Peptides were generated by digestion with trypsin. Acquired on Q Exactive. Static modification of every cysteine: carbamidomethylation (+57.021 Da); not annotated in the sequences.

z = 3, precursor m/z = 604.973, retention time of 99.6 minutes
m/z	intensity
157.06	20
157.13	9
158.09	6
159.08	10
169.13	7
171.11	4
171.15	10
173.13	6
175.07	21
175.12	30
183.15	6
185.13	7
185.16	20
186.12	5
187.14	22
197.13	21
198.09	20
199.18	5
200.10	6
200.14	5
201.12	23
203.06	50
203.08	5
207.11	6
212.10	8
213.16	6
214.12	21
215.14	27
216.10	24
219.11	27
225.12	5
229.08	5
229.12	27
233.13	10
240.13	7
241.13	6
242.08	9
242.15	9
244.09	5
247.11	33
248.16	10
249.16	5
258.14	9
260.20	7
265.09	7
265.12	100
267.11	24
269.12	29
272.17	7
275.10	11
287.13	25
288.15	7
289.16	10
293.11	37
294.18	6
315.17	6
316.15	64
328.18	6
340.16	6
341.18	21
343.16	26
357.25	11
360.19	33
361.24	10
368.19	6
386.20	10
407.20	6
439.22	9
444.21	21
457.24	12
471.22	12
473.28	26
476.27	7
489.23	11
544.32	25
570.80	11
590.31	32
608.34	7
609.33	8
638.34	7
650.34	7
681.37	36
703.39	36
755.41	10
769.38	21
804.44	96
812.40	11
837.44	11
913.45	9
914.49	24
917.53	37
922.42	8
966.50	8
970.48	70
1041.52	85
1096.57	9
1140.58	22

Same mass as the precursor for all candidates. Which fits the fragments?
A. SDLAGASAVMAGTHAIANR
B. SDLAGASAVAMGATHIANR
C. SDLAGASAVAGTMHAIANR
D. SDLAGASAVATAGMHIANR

Choice C, SDLAGASAVAGTMHAIANR. Matches among the b and y ions: 12 for A, 11 for B, 15 for C and 11 for D.

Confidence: 99%
Ions assigned:
158.09  y1-NH3
175.07  a2
175.12  y1
198.09  internal GAS-H2O
200.10  internal AGA
203.06  b2
216.10  internal GAS
240.13  internal SAV-H2O
242.15  internal LAG
258.14  internal SAV
287.13  internal AGAS
288.15  a3
289.16  y2
316.15  b3
341.18  y6^2
360.19  y3
444.21  b5
457.24  y8^2
473.28  y4
544.32  y5
570.80  y11^2
681.37  y6
812.40  y7
913.45  y8
970.48  y9
1041.52  y10
1140.58  y11